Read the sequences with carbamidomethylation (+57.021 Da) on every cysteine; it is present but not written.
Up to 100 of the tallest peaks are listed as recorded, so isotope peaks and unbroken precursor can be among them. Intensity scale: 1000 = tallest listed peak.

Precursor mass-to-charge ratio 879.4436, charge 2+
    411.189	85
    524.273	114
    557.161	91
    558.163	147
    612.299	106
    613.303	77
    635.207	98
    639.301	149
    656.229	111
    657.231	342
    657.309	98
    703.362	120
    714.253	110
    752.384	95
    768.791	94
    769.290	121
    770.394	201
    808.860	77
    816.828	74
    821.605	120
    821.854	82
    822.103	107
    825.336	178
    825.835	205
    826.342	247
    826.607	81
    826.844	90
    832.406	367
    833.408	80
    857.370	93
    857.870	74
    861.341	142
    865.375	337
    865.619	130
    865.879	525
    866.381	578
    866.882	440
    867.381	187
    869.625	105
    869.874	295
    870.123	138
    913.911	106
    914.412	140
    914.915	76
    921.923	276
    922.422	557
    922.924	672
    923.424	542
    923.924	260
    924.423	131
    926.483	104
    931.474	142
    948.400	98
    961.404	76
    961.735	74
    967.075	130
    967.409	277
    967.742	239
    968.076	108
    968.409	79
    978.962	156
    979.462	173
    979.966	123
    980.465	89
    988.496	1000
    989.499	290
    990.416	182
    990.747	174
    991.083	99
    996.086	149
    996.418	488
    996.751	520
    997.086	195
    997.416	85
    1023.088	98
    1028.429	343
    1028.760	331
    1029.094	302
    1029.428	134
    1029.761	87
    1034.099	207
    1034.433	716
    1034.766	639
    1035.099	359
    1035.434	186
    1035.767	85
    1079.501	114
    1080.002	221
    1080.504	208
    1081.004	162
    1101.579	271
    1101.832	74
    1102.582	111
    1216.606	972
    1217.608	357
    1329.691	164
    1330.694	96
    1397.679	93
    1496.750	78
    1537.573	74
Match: EGELIDLGVENDIVDK
How sure: near certain, 99%
Modifications: none | Precursor error: -0.2 ppm | Share of listed intensity explained: 24% | Backbone bonds with an ion: 9 of 15 | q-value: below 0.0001 | Residues whose order the peaks leave open: E1-L4, N11-I13, D15-K16
Explained peaks: 703.362 -> y6; 832.406 -> y7 +E; 931.474 -> y8 +V; 988.496 -> y9 +G; 1101.579 -> y10 +L; 1216.606 -> y11 +D; 1329.691 -> y12 +I; 657.309 -> b6; 770.394 -> b7 +L; 926.483 -> b9 +GV; 1397.679 -> b13; 1496.750 -> b14 +V; 411.189 -> b4-H2O; 524.273 -> b5-H2O; 639.301 -> b6-H2O; 752.384 -> b7-H2O; 833.408 -> y7+i; 989.499 -> y9+i; 1102.582 -> y10+i; 1217.608 -> y11+i; 1330.694 -> y12+i

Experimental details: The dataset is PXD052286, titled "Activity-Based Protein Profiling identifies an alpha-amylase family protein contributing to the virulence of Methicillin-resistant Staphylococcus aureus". Source species: Staphylococcus aureus. The sample: strain: USA300 JE2; material: cells; medium: tryptic soy agar with 100 mM MgCl2; time: 24 h growth; extract: streptavidin enrichment of probe-labelled proteins. Enzyme: trypsin. These are CID spectra acquired on LTQ Orbitrap.